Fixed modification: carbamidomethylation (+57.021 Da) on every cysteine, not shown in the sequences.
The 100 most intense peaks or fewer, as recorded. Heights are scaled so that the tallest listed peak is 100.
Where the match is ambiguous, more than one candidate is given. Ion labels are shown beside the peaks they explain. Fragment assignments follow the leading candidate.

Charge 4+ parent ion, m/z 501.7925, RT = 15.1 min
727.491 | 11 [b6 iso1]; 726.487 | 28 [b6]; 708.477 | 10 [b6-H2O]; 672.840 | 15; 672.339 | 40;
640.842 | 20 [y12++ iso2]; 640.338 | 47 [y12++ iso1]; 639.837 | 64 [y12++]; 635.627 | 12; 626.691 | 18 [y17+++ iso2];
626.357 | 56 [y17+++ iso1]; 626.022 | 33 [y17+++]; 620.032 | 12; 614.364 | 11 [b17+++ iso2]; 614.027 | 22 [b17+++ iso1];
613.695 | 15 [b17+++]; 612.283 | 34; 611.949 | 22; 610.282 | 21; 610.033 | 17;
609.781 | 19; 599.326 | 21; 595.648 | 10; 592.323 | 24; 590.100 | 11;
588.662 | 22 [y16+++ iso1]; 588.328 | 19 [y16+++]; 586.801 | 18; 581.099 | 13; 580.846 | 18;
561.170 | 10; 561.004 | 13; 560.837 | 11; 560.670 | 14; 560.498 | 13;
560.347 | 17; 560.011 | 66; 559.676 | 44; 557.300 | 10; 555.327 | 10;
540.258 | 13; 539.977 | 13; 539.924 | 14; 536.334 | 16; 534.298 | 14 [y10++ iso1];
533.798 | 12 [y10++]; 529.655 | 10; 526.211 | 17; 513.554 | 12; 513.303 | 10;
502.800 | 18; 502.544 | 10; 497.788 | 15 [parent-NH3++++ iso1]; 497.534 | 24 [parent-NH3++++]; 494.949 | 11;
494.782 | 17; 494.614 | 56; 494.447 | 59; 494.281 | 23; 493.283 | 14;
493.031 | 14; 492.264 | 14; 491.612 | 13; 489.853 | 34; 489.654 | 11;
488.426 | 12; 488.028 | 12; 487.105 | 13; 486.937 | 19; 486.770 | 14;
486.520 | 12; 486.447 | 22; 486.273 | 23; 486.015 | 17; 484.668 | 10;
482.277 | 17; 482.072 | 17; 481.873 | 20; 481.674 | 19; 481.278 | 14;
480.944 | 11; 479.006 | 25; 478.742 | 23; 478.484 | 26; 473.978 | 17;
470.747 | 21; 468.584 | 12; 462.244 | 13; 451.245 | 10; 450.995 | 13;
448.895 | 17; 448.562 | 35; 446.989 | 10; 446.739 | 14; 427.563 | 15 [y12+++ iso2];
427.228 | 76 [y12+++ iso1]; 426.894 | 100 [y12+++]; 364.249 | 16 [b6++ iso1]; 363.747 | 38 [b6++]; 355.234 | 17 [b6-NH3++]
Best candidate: KIIKKDPDGKSIGKSDKF - 0.80
Measured neutral mass: 2003.141 Da

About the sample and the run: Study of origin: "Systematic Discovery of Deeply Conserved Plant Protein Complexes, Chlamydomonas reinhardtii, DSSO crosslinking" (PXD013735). This sample is of Chlamydomonas reinhardtii origin. Experimental condition: run type: fraction series; strain: UTEX 90; material: whole-cell native extract; treatment: DSSO crosslinking (0.5 mM, 1 hour); extract: size exclusion chromatography fraction of native extract; fraction: SEC fraction 15. Proteolytic enzyme: chymotrypsin. Peptides were fragmented with CID and the spectra were recorded on Orbitrap Fusion Lumos.